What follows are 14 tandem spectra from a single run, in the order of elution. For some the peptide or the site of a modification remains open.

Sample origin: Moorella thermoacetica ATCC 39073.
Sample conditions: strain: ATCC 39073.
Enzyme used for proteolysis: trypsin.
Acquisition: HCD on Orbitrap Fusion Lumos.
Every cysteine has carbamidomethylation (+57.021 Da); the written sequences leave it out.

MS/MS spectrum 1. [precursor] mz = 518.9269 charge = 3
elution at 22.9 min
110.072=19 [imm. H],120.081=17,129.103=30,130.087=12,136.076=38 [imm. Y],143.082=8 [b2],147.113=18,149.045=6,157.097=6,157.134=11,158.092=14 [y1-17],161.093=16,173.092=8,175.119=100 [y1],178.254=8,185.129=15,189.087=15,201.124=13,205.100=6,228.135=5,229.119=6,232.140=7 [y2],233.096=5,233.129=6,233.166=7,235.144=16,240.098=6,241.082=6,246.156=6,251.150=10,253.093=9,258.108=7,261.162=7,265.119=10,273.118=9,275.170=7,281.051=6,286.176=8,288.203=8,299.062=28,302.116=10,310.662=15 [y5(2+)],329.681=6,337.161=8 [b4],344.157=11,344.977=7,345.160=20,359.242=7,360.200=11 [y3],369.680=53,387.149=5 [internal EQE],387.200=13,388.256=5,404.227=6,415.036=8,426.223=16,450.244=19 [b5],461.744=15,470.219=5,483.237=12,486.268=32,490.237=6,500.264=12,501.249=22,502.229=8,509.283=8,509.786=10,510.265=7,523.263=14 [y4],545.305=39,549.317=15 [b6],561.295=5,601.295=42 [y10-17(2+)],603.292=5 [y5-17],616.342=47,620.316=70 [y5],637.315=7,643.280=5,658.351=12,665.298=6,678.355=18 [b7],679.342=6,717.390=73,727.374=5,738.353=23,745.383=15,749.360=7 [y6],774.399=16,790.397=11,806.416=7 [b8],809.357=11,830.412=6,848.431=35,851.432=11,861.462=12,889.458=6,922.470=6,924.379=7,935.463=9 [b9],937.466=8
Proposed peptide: AAHGLVEQEPYQGR
Certainty: very strong, 99%

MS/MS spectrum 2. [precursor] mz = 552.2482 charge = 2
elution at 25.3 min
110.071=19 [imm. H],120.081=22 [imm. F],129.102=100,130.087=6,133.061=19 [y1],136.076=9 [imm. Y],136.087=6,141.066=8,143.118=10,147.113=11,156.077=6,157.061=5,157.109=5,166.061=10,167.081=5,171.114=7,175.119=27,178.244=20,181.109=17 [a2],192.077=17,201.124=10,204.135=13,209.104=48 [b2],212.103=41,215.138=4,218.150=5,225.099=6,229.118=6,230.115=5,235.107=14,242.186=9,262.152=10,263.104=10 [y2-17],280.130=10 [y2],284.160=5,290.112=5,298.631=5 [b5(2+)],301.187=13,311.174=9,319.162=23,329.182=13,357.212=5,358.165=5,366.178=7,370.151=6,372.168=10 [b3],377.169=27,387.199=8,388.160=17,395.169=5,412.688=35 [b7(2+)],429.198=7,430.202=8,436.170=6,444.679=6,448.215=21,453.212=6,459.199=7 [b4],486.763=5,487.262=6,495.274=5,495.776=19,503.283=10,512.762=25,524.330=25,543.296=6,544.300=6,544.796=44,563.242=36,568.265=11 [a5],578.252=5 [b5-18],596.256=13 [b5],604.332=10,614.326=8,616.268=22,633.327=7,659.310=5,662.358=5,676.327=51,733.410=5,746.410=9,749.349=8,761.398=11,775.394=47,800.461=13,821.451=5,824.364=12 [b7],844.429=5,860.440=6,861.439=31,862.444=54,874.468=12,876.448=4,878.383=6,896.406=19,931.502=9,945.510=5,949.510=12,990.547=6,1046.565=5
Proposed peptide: AHYSHIDFN
Certainty: very strong, 99%

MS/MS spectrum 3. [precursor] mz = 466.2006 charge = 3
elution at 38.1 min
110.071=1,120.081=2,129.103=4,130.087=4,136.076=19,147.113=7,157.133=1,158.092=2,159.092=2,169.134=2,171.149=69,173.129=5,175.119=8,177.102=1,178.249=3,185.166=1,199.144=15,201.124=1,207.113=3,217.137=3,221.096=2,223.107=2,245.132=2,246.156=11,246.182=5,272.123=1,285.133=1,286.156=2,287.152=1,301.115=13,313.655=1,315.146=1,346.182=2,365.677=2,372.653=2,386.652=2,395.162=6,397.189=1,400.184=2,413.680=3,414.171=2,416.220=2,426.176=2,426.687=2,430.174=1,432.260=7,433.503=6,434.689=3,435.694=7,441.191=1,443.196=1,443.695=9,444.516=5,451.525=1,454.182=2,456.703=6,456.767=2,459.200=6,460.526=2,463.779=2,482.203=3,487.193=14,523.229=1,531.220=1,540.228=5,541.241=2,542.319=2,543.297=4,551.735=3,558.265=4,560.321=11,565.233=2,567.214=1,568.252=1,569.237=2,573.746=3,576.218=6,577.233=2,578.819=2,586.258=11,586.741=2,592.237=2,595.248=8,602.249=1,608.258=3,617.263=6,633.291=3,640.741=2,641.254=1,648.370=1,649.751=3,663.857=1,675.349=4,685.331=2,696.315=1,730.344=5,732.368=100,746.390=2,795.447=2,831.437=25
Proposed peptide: unassigned

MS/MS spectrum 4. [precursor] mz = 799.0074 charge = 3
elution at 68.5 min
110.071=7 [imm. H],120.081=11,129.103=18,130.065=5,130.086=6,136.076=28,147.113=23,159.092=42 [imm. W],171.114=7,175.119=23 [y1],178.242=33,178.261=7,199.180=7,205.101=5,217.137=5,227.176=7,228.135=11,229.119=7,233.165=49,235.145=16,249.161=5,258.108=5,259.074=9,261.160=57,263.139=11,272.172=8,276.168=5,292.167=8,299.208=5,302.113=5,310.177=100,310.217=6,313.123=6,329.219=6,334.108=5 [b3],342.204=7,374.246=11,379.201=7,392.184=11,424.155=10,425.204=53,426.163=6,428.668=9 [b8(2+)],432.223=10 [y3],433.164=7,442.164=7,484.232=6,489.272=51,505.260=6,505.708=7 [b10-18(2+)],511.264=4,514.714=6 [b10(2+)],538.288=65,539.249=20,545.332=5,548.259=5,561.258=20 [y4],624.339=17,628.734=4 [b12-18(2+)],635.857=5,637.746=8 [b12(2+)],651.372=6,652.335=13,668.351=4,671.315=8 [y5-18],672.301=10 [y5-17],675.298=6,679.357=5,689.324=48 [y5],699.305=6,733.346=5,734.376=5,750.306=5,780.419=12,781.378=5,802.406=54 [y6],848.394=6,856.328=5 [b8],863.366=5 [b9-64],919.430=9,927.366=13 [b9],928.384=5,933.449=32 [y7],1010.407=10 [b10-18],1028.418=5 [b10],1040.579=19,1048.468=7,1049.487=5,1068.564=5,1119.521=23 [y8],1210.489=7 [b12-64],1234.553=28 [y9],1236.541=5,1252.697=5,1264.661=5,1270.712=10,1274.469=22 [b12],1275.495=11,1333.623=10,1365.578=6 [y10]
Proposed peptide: M[Oxidation]GEVHDGNATMDWMIQEQER picked at isotope +2
Certainty: very strong, 99%

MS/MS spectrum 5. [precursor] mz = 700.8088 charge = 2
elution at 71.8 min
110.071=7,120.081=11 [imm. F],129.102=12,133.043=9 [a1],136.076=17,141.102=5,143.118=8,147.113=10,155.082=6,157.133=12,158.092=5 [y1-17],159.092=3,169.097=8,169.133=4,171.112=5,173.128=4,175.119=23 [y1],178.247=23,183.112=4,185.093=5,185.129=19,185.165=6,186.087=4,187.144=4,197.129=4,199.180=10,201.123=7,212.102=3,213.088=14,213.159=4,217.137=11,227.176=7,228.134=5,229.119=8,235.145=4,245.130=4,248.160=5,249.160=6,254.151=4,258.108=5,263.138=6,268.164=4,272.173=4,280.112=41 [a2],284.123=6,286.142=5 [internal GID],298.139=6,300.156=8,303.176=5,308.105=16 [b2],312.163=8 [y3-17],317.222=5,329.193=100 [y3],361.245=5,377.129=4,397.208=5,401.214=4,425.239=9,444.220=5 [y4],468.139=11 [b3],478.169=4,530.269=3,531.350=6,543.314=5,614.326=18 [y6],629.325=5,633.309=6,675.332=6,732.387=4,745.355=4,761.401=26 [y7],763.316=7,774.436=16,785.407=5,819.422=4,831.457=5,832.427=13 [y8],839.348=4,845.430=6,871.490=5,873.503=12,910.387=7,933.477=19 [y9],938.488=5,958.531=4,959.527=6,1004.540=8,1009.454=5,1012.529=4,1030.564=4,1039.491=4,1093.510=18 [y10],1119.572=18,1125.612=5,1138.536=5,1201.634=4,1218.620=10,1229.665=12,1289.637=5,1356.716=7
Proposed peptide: CFCTAFGIDPGR
Certainty: very strong, 99%

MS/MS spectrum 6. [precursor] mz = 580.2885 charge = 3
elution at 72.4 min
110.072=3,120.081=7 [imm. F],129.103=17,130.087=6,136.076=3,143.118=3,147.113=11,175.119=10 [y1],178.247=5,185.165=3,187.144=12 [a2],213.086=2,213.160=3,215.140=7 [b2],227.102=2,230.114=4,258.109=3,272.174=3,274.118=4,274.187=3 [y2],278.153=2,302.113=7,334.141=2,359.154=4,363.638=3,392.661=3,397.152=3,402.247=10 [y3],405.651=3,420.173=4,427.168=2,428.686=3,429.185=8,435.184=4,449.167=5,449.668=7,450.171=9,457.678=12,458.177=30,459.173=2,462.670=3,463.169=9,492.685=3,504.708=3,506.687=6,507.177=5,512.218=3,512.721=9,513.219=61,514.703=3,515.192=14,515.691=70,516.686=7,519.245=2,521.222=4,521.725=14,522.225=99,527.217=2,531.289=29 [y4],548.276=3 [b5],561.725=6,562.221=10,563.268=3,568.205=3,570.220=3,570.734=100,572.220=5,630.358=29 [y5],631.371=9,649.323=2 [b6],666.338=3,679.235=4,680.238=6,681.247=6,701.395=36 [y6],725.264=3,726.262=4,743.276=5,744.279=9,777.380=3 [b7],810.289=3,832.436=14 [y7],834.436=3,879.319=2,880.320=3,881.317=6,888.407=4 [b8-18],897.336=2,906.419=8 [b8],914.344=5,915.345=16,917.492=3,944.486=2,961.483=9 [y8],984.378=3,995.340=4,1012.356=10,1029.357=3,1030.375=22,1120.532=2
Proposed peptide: LTFGETQEMAVEQVR picked at isotope +1
Certainty: very strong, 99%

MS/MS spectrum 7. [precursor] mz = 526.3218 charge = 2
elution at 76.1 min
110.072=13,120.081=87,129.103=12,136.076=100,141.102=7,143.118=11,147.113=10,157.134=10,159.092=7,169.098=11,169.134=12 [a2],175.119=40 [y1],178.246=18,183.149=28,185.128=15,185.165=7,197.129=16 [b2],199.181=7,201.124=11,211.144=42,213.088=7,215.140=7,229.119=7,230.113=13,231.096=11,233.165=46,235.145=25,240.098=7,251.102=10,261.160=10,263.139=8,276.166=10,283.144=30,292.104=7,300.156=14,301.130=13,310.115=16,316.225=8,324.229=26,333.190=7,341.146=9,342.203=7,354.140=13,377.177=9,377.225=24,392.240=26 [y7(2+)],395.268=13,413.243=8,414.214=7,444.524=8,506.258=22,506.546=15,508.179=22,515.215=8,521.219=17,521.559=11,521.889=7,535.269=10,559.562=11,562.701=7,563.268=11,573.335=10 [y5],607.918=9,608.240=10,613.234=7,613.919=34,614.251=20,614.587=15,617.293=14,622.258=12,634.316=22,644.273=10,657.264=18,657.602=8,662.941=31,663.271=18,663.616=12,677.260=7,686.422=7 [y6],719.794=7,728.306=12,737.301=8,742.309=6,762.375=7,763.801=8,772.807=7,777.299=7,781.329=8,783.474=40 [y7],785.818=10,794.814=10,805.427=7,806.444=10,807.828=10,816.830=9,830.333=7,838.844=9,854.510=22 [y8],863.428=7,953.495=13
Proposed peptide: VPAPLGDILR picked at isotope +1
Certainty: moderate, 80%

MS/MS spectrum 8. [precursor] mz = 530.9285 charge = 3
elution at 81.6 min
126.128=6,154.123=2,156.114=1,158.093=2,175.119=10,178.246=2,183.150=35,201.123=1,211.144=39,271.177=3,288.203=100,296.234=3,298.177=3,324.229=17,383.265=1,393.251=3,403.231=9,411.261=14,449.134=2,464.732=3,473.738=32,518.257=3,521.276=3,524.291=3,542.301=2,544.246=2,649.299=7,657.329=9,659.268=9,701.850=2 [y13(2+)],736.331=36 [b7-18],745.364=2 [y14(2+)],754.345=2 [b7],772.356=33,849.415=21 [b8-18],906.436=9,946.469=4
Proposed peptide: TSLTEALLYNAGATK with a potassium ion in place of a proton (+37.956 Da) (unlocalised)
Certainty: very weak, 35%

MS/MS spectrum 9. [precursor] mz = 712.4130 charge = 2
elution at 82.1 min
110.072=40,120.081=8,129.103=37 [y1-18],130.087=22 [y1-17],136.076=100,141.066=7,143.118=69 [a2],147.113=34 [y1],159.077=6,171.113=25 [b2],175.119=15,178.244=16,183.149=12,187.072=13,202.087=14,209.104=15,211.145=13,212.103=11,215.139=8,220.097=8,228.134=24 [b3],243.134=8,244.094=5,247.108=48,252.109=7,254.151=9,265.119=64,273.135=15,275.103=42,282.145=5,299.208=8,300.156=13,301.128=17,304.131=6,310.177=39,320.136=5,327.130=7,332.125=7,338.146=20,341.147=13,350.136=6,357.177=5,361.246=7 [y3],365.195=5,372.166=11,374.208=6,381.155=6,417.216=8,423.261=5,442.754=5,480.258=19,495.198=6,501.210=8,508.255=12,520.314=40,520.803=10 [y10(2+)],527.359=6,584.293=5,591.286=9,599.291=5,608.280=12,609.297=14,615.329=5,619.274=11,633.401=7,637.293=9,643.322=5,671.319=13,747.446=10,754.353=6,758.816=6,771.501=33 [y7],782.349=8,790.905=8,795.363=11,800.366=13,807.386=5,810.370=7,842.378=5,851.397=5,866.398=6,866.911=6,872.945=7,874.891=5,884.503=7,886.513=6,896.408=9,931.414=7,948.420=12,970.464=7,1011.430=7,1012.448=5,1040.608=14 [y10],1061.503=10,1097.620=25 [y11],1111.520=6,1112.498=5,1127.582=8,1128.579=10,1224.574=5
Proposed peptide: GLGVGPGDPSLLTLK
Certainty: very strong, 99%

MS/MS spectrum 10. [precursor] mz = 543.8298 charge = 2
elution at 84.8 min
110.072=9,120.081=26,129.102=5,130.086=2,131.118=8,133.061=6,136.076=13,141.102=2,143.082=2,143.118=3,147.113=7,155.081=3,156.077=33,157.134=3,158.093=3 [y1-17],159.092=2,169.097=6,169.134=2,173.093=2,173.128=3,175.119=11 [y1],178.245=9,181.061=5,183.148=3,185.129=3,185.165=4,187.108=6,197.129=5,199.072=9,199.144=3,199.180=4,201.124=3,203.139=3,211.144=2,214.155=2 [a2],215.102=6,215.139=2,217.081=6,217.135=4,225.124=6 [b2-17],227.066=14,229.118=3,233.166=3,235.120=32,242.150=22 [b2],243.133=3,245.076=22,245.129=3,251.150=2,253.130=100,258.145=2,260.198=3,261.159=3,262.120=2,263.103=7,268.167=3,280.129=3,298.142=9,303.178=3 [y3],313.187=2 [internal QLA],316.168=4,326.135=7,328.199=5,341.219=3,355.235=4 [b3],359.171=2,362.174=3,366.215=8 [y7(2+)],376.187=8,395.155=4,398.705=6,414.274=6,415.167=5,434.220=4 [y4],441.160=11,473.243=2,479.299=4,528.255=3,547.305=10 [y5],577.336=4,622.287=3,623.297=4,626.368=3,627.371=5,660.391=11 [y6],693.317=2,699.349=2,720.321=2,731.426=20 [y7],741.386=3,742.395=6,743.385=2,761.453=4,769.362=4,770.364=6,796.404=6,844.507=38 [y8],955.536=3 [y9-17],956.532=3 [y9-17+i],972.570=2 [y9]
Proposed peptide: LQLAILMGAR picked at isotope +1
Certainty: very strong, 99%

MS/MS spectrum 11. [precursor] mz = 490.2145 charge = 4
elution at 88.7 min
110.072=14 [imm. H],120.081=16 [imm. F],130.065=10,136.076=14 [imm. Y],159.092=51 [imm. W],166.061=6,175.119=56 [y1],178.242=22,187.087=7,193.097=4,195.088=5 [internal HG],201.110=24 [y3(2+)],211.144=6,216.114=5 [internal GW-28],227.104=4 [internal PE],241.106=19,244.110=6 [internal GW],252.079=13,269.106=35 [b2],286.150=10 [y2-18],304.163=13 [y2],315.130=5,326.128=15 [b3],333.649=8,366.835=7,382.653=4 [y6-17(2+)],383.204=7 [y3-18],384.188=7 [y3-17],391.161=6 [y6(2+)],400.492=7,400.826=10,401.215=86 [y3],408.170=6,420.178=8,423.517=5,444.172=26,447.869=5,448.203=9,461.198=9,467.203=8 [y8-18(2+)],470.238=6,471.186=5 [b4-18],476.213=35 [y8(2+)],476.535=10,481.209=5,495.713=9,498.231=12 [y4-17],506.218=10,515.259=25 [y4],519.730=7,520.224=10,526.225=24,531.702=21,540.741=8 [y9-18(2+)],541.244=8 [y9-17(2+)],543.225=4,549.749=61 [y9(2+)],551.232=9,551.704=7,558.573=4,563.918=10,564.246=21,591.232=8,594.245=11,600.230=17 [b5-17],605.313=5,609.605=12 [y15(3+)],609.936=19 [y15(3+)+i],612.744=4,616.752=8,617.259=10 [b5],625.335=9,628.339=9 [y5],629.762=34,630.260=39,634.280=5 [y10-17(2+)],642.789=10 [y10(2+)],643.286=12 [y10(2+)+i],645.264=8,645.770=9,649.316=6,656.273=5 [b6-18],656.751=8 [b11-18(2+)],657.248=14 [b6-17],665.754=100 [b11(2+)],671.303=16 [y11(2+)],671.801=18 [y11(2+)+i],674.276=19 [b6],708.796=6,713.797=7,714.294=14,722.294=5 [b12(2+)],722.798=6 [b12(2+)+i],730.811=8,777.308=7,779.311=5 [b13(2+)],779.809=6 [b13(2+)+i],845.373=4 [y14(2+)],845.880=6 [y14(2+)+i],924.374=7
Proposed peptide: MHGYQGWFGLDINPER + a calcium ion in place of two protons (+37.947 Da) (site open)
Certainty: strong, 90%

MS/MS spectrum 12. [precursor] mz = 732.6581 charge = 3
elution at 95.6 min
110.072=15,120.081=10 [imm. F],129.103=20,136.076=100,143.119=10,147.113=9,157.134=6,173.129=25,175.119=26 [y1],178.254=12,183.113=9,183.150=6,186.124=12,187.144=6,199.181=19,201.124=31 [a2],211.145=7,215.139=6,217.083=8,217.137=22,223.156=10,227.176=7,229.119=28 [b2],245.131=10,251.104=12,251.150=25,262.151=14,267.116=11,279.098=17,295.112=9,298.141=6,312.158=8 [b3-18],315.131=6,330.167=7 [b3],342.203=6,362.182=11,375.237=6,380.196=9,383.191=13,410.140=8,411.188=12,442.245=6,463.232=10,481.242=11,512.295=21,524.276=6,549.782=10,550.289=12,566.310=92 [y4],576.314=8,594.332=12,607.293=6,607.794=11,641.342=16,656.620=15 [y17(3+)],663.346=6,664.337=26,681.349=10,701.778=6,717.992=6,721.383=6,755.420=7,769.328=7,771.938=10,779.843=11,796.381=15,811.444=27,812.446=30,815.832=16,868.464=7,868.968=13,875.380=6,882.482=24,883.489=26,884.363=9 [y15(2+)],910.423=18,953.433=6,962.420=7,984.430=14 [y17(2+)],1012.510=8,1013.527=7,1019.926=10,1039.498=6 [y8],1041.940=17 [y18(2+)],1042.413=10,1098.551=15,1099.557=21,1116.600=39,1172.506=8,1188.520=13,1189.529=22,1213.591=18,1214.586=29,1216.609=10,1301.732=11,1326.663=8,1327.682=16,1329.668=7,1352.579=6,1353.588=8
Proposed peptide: IDTVTETQGSSPFNDPFFR plus a calcium ion in place of two protons (+37.947 Da), site not determined
Certainty: weak, 40%

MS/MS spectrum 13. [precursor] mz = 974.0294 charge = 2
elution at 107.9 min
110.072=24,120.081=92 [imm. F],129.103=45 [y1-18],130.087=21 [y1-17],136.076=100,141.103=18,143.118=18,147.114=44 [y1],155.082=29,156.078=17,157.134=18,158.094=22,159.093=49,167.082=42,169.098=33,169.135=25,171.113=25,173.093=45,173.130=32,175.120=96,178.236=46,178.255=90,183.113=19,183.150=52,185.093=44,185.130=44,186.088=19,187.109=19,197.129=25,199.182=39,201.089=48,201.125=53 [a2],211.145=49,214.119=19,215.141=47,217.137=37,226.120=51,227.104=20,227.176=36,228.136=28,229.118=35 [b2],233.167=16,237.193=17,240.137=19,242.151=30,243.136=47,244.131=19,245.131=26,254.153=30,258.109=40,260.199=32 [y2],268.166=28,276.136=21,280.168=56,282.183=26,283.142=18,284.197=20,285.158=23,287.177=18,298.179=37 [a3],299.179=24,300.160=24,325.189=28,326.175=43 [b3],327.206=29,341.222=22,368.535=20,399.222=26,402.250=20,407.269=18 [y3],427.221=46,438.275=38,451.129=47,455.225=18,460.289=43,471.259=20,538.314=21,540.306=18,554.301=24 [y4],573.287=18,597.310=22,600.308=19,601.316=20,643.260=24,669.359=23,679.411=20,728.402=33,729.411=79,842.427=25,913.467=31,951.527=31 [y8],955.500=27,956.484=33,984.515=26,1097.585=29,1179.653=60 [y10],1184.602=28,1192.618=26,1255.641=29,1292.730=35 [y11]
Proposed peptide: VEPSLEIDLNAVLM[Oxidation]FIK
Certainty: moderate, 75%
Alternative assignments: VEPSLEIDLNSVLMFIK (very weak, 10%)

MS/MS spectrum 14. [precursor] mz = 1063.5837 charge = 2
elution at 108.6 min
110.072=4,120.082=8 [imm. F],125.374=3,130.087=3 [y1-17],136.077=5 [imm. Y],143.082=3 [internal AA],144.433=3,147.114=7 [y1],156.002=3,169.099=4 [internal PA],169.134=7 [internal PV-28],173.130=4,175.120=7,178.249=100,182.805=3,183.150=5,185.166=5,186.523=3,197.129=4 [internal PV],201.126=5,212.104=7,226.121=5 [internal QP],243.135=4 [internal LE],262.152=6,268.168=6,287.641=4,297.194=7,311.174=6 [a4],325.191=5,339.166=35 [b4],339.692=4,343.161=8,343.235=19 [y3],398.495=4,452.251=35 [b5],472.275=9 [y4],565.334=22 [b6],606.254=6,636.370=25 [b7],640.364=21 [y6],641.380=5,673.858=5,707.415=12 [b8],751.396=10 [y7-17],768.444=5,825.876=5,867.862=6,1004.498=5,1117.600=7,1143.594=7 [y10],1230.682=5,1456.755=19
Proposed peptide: AN[Ammonia-loss]GLLLAAYLEFVQPAEPVK
Certainty: moderate, 70%